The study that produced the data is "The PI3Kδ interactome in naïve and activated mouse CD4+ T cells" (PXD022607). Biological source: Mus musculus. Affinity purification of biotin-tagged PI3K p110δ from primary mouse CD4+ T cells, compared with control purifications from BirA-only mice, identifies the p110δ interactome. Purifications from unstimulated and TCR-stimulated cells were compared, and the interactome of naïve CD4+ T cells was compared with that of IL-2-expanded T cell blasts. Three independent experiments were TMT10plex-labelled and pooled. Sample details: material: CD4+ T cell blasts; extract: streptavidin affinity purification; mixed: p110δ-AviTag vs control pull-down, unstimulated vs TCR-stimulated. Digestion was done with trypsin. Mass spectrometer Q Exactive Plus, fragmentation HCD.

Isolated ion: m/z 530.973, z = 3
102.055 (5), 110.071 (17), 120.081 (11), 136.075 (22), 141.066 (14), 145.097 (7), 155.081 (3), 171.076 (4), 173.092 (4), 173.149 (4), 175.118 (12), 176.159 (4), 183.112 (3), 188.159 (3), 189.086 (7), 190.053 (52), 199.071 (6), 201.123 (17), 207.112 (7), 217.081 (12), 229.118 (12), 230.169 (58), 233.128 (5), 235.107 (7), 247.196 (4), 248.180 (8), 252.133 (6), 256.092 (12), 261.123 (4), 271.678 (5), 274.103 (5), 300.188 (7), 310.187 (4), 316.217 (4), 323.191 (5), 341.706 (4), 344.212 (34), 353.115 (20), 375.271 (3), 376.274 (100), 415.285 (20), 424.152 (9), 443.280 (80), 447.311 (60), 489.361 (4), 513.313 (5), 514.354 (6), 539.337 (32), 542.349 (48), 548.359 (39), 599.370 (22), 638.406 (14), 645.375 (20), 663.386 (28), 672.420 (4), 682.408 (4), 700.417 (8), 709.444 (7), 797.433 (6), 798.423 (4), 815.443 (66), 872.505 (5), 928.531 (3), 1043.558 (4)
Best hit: [TMT6plex]-NVVGTDLDTAK[TMT6plex] 0.99
Mods: a TMT 6/10/11-plex tag on the N-terminus and a TMT 6/10/11-plex tag on K11
Calculated monoisotopic mass: 1589.9030 Da
Share of listed intensity explained: 70%
Bonds covered: 10 of 10
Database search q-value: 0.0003
From protein: Lysine-specific demethylase 3A (Kdm3a, Q6PCM1)
Measured neutral mass: 1589.897 Da
Explained peaks: y_1 (376.274); y_2 (447.311); y_3 (548.359); y_4 (663.386); b_1 (344.212); b_2 (443.280); b_3 (542.349); b_4 (599.370); b_5 (700.417); b_6 (815.443); b_7 (928.531); b_8 (1043.558); y_4-H2O (645.375); y_4-H2O(2+) (323.191); b_5-H2O (682.408); b_6-H2O (797.433); b_6-NH3 (798.423); a_1 (316.217); a_2 (415.285); a_3 (514.354); a_5 (672.420); TA-CO internal (145.097); TA-H2O internal (155.081); TA internal (173.092); TD-CO internal (189.086); TD-H2O internal (199.071); DL-CO internal (201.123); TD internal (217.081); DL internal (229.118); GTD-H2O internal (256.092); GTD internal (274.103); tag ion (230.169)